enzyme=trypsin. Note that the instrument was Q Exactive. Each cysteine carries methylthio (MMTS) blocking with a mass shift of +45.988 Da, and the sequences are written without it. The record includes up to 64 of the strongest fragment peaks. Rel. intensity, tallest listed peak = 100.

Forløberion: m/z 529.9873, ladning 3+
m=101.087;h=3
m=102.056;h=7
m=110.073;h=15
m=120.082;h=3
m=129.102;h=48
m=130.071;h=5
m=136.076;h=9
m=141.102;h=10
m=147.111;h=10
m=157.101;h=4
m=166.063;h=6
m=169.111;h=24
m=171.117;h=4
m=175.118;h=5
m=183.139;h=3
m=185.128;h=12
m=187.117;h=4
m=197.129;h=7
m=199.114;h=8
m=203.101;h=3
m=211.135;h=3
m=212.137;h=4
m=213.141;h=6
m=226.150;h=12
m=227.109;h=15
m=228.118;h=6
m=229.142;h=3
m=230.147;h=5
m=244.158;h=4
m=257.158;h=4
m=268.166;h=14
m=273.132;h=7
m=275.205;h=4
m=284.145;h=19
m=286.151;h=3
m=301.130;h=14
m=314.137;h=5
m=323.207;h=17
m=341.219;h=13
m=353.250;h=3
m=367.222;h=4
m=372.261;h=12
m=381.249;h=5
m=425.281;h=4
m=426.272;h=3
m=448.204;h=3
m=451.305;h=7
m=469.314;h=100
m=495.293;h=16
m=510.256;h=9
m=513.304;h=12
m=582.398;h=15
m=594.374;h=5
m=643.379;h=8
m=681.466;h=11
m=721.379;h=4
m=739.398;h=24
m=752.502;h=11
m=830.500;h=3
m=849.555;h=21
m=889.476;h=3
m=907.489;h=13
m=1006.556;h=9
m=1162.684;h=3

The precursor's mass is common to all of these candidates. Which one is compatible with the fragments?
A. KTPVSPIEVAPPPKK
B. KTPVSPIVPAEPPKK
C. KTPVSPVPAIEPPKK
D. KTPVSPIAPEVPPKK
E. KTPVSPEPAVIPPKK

E, that is, KTPVSPEPAVIPPKK. b and y ions matched in the spectrum: 9 for A, 9 for B, 9 for C, 9 for D and 17 for E.

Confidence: 99%
Identified fragments: 102.056 (Imm-E), 129.102 (y1-H2O), 147.111 (y1), 197.129 (internal PV), 212.137 (b2-H2O), 230.147 (b2), 257.158 (b5++), 268.166 (internal PAV), 275.205 (y2), 314.137 (internal SPE), 323.207 (internal PPK), 372.261 (y3), 381.249 (internal PAVI), 425.281 (y8++), 426.272 (b4), 451.305 (y4-H2O), 469.314 (y4), 495.293 (b5-H2O), 510.256 (internal PVSPE), 513.304 (b5), 582.398 (y5), 681.466 (y6), 739.398 (b7), 752.502 (y7), 849.555 (y8), 889.476 (b9-H2O), 907.489 (b9), 1006.556 (b10), 1162.684 (y11)